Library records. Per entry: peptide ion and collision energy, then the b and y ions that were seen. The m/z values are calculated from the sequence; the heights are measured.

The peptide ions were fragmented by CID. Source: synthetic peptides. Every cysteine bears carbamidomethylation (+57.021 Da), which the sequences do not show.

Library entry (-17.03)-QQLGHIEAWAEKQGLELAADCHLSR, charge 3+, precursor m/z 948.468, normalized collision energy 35
353.182   3 b3
375.235   5 y3
395.198   1 b7++
410.203   5 b4
429.698   2 y7++
430.717   2 b8++
465.217   3 y8++
512.294   10 y4
521.759   5 y9++
523.756   2 b9++
547.262   59 b5
559.275   2 b10++
586.280   3 y10++
623.796   2 b11++
642.822   5 y11++
660.346   37 b6
671.333   7 y12++
672.325   81 y5
687.844   3 b12++
735.362   7 y13++
751.873   22 b13++
780.384   12 b14++
787.352   52 y6
789.389   59 b7
799.409   37 y14++
836.926   6 b15++
858.389   95 y7
860.426   73 b8
863.931   9 y15++
899.449   38 y16++
901.447   17 b16++
929.426   95 y8
957.989   6 b17++
992.489   35 y17++
993.508   28 b18++
1028.007   60 y18++
1029.026   22 b19++
1042.510   70 y9
1046.505   67 b9
1086.540   57 b20++
1092.529   100 y19++
1117.542   51 b10
1149.071   88 y20++
1166.555   6 b21++
1171.552   62 y10
1217.600   13 y21++
1235.084   17 b22++
1246.111   6 y22++
1246.585   84 b11
1284.636   17 y11
1291.626   27 b23++
1302.653   3 y23++
1335.142   5 b24++
1341.658   52 y12
1366.682   1 y24++
1374.680   16 b12
1469.717   15 y13
1502.739   3 b13
1559.760   2 b14
1597.812   3 y14
1672.844   3 b15
1726.854   1 y15
1801.887   1 b16

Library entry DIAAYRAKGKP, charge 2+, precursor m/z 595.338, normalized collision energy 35
229.118   2 b2
300.155   2 b3
301.187   1 y3
371.193   1 b4
445.764   2 y8++
473.759   1 b9++
481.283   3 y9++
534.256   1 b5
537.806   100 b10++
690.357   2 b6
761.394   2 b7
819.484   2 y7
889.489   9 b8
890.521   5 y8
946.510   2 b9
961.558   2 y9
1074.605   2 b10

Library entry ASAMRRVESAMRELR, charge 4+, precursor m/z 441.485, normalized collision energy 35
159.076   1 b2
175.119   7 y1
288.203   28 y2
337.182   2 b6++
352.697   1 y5++
416.228   2 y10+++
417.246   5 y3
494.753   5 b9++
496.253   5 y8++
530.272   100 b10++
545.787   12 y9++
564.631   5 y14+++
573.347   1 y4
595.792   12 b11++
673.356   1 b6
704.387   1 y5
802.927   1 y13++